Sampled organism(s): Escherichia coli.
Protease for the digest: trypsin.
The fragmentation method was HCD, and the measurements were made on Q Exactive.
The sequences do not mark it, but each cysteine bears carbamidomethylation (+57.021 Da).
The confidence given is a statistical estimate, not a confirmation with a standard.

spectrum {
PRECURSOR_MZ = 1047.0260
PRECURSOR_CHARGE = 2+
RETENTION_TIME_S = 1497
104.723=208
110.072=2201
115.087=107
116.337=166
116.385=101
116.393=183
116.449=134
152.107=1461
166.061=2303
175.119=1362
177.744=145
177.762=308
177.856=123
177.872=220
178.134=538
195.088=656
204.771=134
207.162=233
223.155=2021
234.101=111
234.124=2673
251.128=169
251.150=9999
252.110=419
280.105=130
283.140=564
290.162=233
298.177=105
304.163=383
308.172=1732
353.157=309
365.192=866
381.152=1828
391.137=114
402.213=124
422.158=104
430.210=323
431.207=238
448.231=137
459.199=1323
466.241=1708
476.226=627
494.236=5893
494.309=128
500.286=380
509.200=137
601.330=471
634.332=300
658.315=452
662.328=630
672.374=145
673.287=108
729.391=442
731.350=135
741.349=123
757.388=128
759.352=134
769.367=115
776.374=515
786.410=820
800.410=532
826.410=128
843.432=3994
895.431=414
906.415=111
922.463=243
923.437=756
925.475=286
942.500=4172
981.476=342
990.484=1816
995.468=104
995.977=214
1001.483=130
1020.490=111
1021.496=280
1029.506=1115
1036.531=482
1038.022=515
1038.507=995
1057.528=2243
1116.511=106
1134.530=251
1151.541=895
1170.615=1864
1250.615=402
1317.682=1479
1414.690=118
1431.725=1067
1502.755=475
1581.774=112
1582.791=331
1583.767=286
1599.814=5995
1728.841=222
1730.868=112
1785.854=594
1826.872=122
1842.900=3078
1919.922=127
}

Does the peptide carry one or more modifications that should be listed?
Yes, the peptide carries crotonylation on K18.

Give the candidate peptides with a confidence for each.
LHGGEPANFLDVGGGATK(cr)ER
Confidence in the match: 99%

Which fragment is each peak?
imm(H) = 110.072, y1+ = 175.119, internal HG = 195.088, a2+ = 223.155, b2+ = 251.150, internal HGG = 252.110, internal PAN = 283.140, b3-H2O+ = 290.162, internal TK(cr) = 298.177, y2+ = 304.163, b3+ = 308.172, b4+ = 365.192, internal HGGE = 381.152, internal PANF = 430.210, a5+ = 466.241, b5-H2O+ = 476.226, b5+ = 494.236, y3+ = 500.286, y4+ = 601.330, a7+ = 634.332, b7+ = 662.328, y5+ = 672.374, y6+ = 729.391, b8-NH3+ = 759.352, b8+ = 776.374, y7+ = 786.410, y15++ = 800.410, y8-NH3+ = 826.410, y8+ = 843.432, b9-NH3+ = 906.415, b9+ = 923.437, y9-NH3+ = 925.475, y9+ = 942.500, y19-H2O++ = 981.476, y19++ = 990.484, b10+ = 1036.531, prec-H2O++ = 1038.022, prec-NH3++ = 1038.507, y10+ = 1057.528, b11-NH3+ = 1134.530, b11+ = 1151.541, y11+ = 1170.615, b12+ = 1250.615, y12+ = 1317.682, y13-NH3+ = 1414.690, y13+ = 1431.725, y14+ = 1502.755, y15-NH3+ = 1582.791, y15+ = 1599.814, y16+ = 1728.841, y18+ = 1842.900